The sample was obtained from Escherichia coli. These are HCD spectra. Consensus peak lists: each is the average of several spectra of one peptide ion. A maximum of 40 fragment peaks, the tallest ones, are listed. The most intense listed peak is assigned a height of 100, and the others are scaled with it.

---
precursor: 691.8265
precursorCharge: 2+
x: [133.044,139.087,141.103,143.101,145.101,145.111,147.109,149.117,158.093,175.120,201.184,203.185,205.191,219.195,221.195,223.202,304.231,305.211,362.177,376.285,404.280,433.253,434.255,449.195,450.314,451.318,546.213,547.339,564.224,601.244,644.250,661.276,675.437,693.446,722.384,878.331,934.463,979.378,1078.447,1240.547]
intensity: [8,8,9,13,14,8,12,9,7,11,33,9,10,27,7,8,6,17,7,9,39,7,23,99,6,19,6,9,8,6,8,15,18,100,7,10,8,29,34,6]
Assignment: (itraq8)-VTGC(cam)PN(deam)GC(cam)GR
Conf.: near certain, 99%
Formula: C47[13C]7H91N18[15N]O19S2
Monoisotopic mass: 1381.6385 Da
Share of listed intensity explained: 40%
Bonds covered: 6 of 9
Taxon: Escherichia coli
Residues whose order the peaks leave open: G3-C4, G7-G9
Peaks accounted for: y1 +R at 175.120 | y4 +GC(cam)G at 449.195 | y5 +N(deam) at 564.224 | y6 +P at 661.276 | y8 +GC(cam) at 878.331 | y9 +T at 979.378 | b1 +(itraq8)-V at 404.280 | b4 +TGC(cam) at 722.384 | b6 +PN(deam) at 934.463 | y1-17 at 158.093 | y6-17 at 644.250 | a1 at 376.285 | imm(C(cam)) at 133.044 | whole tag at 305.211